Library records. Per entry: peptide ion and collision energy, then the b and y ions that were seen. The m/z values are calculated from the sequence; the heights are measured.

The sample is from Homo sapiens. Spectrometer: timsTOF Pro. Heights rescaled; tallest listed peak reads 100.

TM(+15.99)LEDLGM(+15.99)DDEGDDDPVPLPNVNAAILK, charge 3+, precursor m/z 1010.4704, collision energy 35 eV
- 362.174 / 12 "b(3)"
- 444.318 / 24 "y(4)"
- 470.285 / 39 "y(9)^2+"
- 491.217 / 7 "b(4)"
- 515.355 / 33 "y(5)"
- 575.353 / 100 "y(11)^2+"
- 606.244 / 29 "b(5)"
- 673.414 / 34 "y(13)^2+"
- 719.328 / 33 "b(6)"
- 728.466 / 31 "y(7)"
- 776.349 / 33 "b(7)"
- 842.509 / 39 "y(8)"
- 923.385 / 15 "b(8)"
- 939.562 / 37 "y(9)"
- 1038.412 / 7 "b(9)"
- 1052.646 / 7 "y(10)"
- 1149.699 / 47 "y(11)"
- 1153.439 / 30 "b(10)"
- 1156.042 / 52 "y(22)^2+"
- 1282.481 / 12 "b(11)"
- 1684.584 / 7 "b(15)"

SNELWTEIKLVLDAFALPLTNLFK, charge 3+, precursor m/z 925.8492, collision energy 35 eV
- 294.181 / 38 "y(2)"
- 331.125 / 56 "b(3)"
- 416.750 / 77 "y(7)^2+"
- 444.209 / 51 "b(4)"
- 473.292 / 48 "y(8)^2+"
- 622.356 / 67 "y(5)"
- 630.288 / 34 "b(5)"
- 657.359 / 51 "b(11)^2+"
- 731.336 / 12 "b(6)"
- 735.440 / 27 "y(6)"
- 771.414 / 25 "b(13)^2+"
- 806.933 / 100 "b(14)^2+"
- 832.493 / 88 "y(7)"
- 860.378 / 25 "b(7)"
- 880.467 / 54 "b(15)^2+"
- 915.985 / 68 "b(16)^2+"
- 945.577 / 39 "y(8)"
- 972.527 / 25 "b(17)^2+"
- 973.463 / 37 "b(8)"
- 1016.614 / 42 "y(9)"
- 1214.642 / 32 "b(10)"
- 1313.710 / 29 "b(11)"
- 1349.746 / 29 "y(12)"

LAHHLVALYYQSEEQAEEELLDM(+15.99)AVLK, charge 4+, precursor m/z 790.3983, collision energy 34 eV
- 359.265 / 60 "y(3)"
- 371.722 / 100 "b(7)^2+"
- 428.264 / 90 "b(8)^2+"
- 430.302 / 70 "y(4)"
- 459.770 / 92 "y(8)^2+"
- 509.795 / 99 "b(9)^2+"
- 524.291 / 61 "y(9)^2+"
- 577.338 / 46 "y(5)"
- 588.813 / 58 "y(10)^2+"
- 591.327 / 68 "b(10)^2+"
- 655.356 / 59 "b(11)^2+"
- 671.399 / 38 "b(6)"
- 692.365 / 54 "y(6)"
- 698.872 / 41 "b(12)^2+"
- 742.436 / 56 "b(7)"
- 763.394 / 80 "b(13)^2+"
- 805.449 / 21 "y(7)"
- 817.403 / 57 "y(14)^2+"
- 827.915 / 61 "b(14)^2+"
- 855.520 / 81 "b(8)"
- 891.944 / 37 "b(15)^2+"
- 918.533 / 12 "y(8)"
- 925.440 / 39 "y(16)^2+"
- 927.463 / 61 "b(16)^2+"
- 991.984 / 50 "b(17)^2+"
- 1018.583 / 47 "b(9)"
- 1047.575 / 17 "y(9)"
- 1056.505 / 87 "b(18)^2+"
- 1121.027 / 43 "b(19)^2+"
- 1177.569 / 44 "b(20)^2+"

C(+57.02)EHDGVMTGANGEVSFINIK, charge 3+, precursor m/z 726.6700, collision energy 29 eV
- 361.216 / 68 "y(6)^2+"
- 374.240 / 64 "y(3)"
- 410.750 / 38 "y(7)^2+"
- 465.676 / 51 "b(8)^2+"
- 487.324 / 27 "y(4)"
- 494.187 / 34 "b(9)^2+"
- 529.705 / 25 "b(10)^2+"
- 560.803 / 40 "y(10)^2+"
- 586.727 / 50 "b(11)^2+"
- 615.237 / 74 "b(12)^2+"
- 624.833 / 28 "y(12)^2+"
- 634.392 / 58 "y(5)"
- 675.357 / 34 "y(13)^2+"
- 679.759 / 43 "b(13)^2+"
- 698.256 / 37 "b(6)"
- 721.424 / 67 "y(6)"
- 729.293 / 31 "b(14)^2+"
- 772.809 / 30 "b(15)^2+"
- 820.493 / 100 "y(7)"
- 829.297 / 33 "b(7)"
- 930.344 / 15 "b(8)"
- 949.535 / 36 "y(8)"
- 959.907 / 71 "b(18)^2+"
- 987.366 / 19 "b(9)"
- 1006.557 / 39 "y(9)"
- 1016.449 / 33 "b(19)^2+"
- 1058.403 / 20 "b(10)"
- 1120.600 / 4 "y(10)"
- 1172.446 / 14 "b(11)"
- 1248.658 / 5 "y(12)"
- 1358.510 / 36 "b(13)"

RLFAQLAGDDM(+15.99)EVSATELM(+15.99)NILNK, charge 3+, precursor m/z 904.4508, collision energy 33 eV
- 374.240 / 77 "y(3)"
- 400.742 / 91 "b(7)^2+"
- 486.767 / 69 "b(9)^2+"
- 487.324 / 80 "y(4)"
- 488.298 / 23 "b(4)"
- 546.292 / 64 "y(9)^2+"
- 581.810 / 52 "y(10)^2+"
- 617.798 / 47 "b(11)^2+"
- 625.326 / 34 "y(11)^2+"
- 682.319 / 100 "b(12)^2+"
- 729.441 / 14 "b(6)"
- 748.402 / 47 "y(6)"
- 775.369 / 82 "b(14)^2+"
- 800.478 / 53 "b(7)"
- 810.888 / 42 "b(15)^2+"
- 861.486 / 12 "y(7)"
- 990.529 / 37 "y(8)"
- 1091.577 / 56 "y(9)"
- 1148.046 / 17 "y(21)^2+"
- 1162.614 / 28 "y(10)"
- 1249.646 / 30 "y(11)"
- 1283.120 / 44 "b(23)^2+"

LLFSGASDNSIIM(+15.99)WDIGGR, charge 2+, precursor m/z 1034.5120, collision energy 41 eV
- 461.276 / 68 "b(4)"
- 517.273 / 53 "y(5)"
- 589.334 / 48 "b(6)"
- 703.352 / 75 "y(6)"
- 791.393 / 20 "b(8)"
- 850.388 / 63 "y(7)"
- 963.472 / 100 "y(8)"
- 1076.556 / 18 "y(9)"
- 1105.552 / 23 "b(11)"
- 1163.588 / 18 "y(10)"
- 1365.672 / 46 "b(13)"